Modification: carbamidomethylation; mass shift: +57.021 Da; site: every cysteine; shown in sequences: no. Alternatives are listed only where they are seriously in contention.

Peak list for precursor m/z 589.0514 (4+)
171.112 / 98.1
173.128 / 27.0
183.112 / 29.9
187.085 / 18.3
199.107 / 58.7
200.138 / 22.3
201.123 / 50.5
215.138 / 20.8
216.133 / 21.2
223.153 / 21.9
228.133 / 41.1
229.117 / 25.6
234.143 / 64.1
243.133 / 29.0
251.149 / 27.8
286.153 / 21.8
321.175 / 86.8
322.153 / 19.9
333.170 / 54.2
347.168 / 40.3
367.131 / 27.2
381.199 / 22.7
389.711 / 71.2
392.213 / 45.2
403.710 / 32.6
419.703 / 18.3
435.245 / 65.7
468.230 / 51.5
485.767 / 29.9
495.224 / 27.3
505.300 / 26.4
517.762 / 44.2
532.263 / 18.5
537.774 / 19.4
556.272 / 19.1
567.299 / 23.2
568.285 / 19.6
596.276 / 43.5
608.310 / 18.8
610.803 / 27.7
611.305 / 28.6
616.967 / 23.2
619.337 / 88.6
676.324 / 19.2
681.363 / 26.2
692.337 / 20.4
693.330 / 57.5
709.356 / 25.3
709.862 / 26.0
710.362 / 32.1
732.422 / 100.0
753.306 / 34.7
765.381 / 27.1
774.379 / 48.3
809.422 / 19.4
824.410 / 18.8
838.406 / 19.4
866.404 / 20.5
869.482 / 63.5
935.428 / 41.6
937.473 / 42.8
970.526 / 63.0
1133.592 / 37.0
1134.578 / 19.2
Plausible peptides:
#1 PTKNDHIEVWYTHLNLASSK (0.99)
Molecular formula: C106H161N29O32; Theoretical neutral mass: 2352.1862 Da; Mass error: -4.1 ppm; Bonds covered: 15 of 19; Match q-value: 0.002; Protein match: Alginate export domain-containing protein (NITMOv2_4425, A0A0K2GIM6); Species: Nitrospira moscoviensis; Observed mass: 2352.176 Da
Ions assigned:
171.112 / 98.1 a2
173.128 / 27.0 ?
183.112 / 29.9 ?
187.085 / 18.3 ?
199.107 / 58.7 b2
200.138 / 22.3 int LN-CO
201.123 / 50.5 int EV-CO
215.138 / 20.8 int IE-CO
216.133 / 21.2 y2-H2O
223.153 / 21.9 int HI-CO
228.133 / 41.1 int LN
229.117 / 25.6 int EV
234.143 / 64.1 y2
243.133 / 29.0 int IE
251.149 / 27.8 int HI
286.153 / 21.8 int VW
321.175 / 86.8 y3
322.153 / 19.9 ?
333.170 / 54.2 ?
347.168 / 40.3 b6^2+
367.131 / 27.2 int NDH
381.199 / 22.7 ?
389.711 / 71.2 ?
392.213 / 45.2 y4
403.710 / 32.6 b7^2+
419.703 / 18.3 ?
435.245 / 65.7 y8^2+
468.230 / 51.5 b8^2+
485.767 / 29.9 y9^2+
495.224 / 27.3 ?
505.300 / 26.4 y5
517.762 / 44.2 b9^2+
532.263 / 18.5 ?
537.774 / 19.4 ?
556.272 / 19.1 b5
567.299 / 23.2 y10^2+
568.285 / 19.6 ?
596.276 / 43.5 ?
608.310 / 18.8 ?
610.803 / 27.7 b10^2+
611.305 / 28.6 b10^2+ iso1
616.967 / 23.2 b15^3+
619.337 / 88.6 y6
676.324 / 19.2 ?
681.363 / 26.2 ?
692.337 / 20.4 b11^2+
693.330 / 57.5 b6
709.356 / 25.3 ?
709.862 / 26.0 ?
710.362 / 32.1 ?
732.422 / 100.0 y7
753.306 / 34.7 ?
765.381 / 27.1 y13-H2O^2+
774.379 / 48.3 ?
809.422 / 19.4 ?
824.410 / 18.8 ?
838.406 / 19.4 ?
866.404 / 20.5 ?
869.482 / 63.5 y8
935.428 / 41.6 ?
937.473 / 42.8 ?
970.526 / 63.0 y9
1133.592 / 37.0 y10
1134.578 / 19.2 ?

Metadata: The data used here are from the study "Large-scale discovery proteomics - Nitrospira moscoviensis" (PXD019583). Sample species: Nitrospira moscoviensis. Conditions of this sample: run type: fraction series; strain: M-1; genome: NZ_CP011801.1; material: cells; medium: NOB mineral salts medium with nitrite; setting: membrane bioreactor, steady state; extract: soluble protein fraction, high pH reversed-phase fractionated; fraction: high pH fraction 7. The peptides come from proteins digested with trypsin. Acquisition was done on Q Exactive.